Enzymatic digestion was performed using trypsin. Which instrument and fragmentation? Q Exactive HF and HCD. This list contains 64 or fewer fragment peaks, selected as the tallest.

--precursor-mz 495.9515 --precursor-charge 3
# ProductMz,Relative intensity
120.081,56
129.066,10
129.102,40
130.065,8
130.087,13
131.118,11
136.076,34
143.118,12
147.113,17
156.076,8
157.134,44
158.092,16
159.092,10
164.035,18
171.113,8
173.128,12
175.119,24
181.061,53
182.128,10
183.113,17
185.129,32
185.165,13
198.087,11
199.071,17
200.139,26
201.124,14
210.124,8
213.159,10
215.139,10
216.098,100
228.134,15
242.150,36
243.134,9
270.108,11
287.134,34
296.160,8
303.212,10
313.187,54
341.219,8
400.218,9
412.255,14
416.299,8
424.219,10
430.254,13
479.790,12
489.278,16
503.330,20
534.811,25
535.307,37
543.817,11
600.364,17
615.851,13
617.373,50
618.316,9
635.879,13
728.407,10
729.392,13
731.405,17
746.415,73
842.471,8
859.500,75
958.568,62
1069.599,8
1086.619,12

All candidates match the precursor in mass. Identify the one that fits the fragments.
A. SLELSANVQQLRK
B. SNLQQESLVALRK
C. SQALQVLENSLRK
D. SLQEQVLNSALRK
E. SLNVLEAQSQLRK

Answer: C
For the b and y ions, the match counts are 4 for A, 3 for B, 17 for C, 4 for D and 4 for E.

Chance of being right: 99%
Marked peaks:
ion	m/z
y1-H2O	129.102
y1-NH3	130.087
y1	147.113
internal AL-CO	157.134
internal SL-CO	173.128
internal SL-H2O	183.113
internal AL	185.129
internal VL-CO	185.165
b2-H2O	198.087
b2-NH3	199.071
y3-NH3²⁺	200.139
internal SL	201.124
internal VL	213.159
internal LE-CO	215.139
b2	216.098
internal QV	228.134
internal LQ	242.150
internal LE	243.134
b3-NH3	270.108
b3	287.134
y2	303.212
internal QAL	313.187
internal LQV	341.219
b4	400.218
internal ALQV	412.255
y3	416.299
y7²⁺	430.254
y8²⁺	479.790
y4	503.330
y9-H2O²⁺	534.811
y9-NH3²⁺	535.307
y9²⁺	543.817
y10²⁺	600.364
y5	617.373
y11²⁺	635.879
y6-H2O	728.407
y6-NH3	729.392
y6	746.415
y7-NH3	842.471
y7	859.500
y8	958.568
y9-NH3	1069.599
y9	1086.619